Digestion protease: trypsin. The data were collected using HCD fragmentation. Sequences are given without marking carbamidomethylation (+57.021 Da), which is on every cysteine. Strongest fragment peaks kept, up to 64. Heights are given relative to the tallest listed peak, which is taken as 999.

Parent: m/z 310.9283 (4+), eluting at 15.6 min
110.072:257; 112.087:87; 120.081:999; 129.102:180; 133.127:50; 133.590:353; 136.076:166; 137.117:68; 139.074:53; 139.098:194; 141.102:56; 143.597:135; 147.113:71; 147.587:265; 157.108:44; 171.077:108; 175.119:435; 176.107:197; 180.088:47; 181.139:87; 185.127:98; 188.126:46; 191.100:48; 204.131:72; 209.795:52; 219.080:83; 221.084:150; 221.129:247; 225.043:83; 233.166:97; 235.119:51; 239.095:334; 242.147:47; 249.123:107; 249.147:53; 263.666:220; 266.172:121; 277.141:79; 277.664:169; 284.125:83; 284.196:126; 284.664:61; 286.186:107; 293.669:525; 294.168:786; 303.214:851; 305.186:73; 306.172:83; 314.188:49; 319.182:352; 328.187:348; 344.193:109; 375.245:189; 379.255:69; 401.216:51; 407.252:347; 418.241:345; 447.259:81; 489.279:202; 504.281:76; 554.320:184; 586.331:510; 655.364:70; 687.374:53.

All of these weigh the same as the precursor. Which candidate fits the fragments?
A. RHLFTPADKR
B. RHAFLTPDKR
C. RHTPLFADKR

A, i.e. RHLFTPADKR. Matched b and y ions stand at 16 for A, 5 for B and 6 for C.

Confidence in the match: 99%
Annotation: H immonium = 110.072 | R-NH3 immonium = 112.087 | F immonium = 120.081 | b2-NH3++ = 139.074 | y2-NH3++ = 143.597 | b2++ = 147.587 | y1-H2O = 157.108 | y1 = 175.119 | b3++ = 204.131 | internal-FT-CO = 221.129 | internal-FT = 249.123 | a2 = 266.172 | b2-NH3 = 277.141 | b4++ = 277.664 | internal-PAD = 284.125 | y5-H2O++ = 284.664 | y2-NH3 = 286.186 | y5++ = 293.669 | b2 = 294.168 | y2 = 303.214 | b5-H2O++ = 319.182 | b5++ = 328.187 | y6++ = 344.193 | a3 = 379.255 | y3-NH3 = 401.216 | b3 = 407.252 | y3 = 418.241 | y4 = 489.279 | b4 = 554.320 | y5 = 586.331 | b5 = 655.364 | y6 = 687.374